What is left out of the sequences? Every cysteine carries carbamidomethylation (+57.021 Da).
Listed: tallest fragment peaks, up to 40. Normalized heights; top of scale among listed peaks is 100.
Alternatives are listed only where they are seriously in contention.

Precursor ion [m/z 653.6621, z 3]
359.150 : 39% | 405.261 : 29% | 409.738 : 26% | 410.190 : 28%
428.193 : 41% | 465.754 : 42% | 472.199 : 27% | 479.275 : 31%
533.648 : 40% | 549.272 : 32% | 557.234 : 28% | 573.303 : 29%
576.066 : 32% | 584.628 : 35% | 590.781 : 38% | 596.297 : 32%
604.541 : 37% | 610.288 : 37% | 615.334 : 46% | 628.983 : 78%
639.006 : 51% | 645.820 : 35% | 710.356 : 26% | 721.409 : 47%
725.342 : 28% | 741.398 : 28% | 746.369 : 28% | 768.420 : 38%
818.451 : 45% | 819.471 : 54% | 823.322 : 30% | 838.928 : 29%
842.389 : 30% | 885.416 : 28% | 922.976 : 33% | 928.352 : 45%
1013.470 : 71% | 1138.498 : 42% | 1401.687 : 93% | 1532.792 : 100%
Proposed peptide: GPLCLQEVDEPPQHALR, probability 85%
Modifications: only the fixed ones | Molecular formula: C84H135N25O27S | Error: -1.8 ppm | Share of listed intensity explained: 23% | Bond coverage: 4 of 16 | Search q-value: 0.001 | Protein: Phosphatidylethanolamine-binding protein 1 (Pebp1, P70296) | Protein's organism: Mus musculus | Order not shown by the fragments: G1-C4, L5-Q6, E7-E10, P12-R17
Ion assignments:
359.150 : 39% <?> | 405.261 : 29% <?> | 409.738 : 26% <y(7)++> | 410.190 : 28% <b(4)-H2O>
428.193 : 41% <b(4)> | 465.754 : 42% <?> | 472.199 : 27% <internal QEVD> | 479.275 : 31% <y(4)-NH3>
533.648 : 40% <?> | 549.272 : 32% <?> | 557.234 : 28% <?> | 573.303 : 29% <?>
576.066 : 32% <?> | 584.628 : 35% <?> | 590.781 : 38% <?> | 596.297 : 32% <?>
604.541 : 37% <?> | 610.288 : 37% <?> | 615.334 : 46% <?> | 628.983 : 78% <?>
639.006 : 51% <?> | 645.820 : 35% <y(11)++> | 710.356 : 26% <?> | 721.409 : 47% <y(6)>
725.342 : 28% <?> | 741.398 : 28% <?> | 746.369 : 28% <?> | 768.420 : 38% <?>
818.451 : 45% <y(7)> | 819.471 : 54% <?> | 823.322 : 30% <?> | 838.928 : 29% <?>
842.389 : 30% <?> | 885.416 : 28% <?> | 922.976 : 33% <?> | 928.352 : 45% <?>
1013.470 : 71% <?> | 1138.498 : 42% <?> | 1401.687 : 93% <y(12)-NH3> | 1532.792 : 100% <?>

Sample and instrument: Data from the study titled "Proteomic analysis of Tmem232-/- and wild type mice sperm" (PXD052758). Sample from Mus musculus. Recorded for this sample: material: sperm from caudal epididymis; time: 8 weeks old; multiplexed genotypes: Tmem232 knockout and wild type. Enzyme: trypsin. The spectra were recorded on timsTOF Pro. Processing: isotope clusters collapsed and converted to charge 1; other peaks left as measured.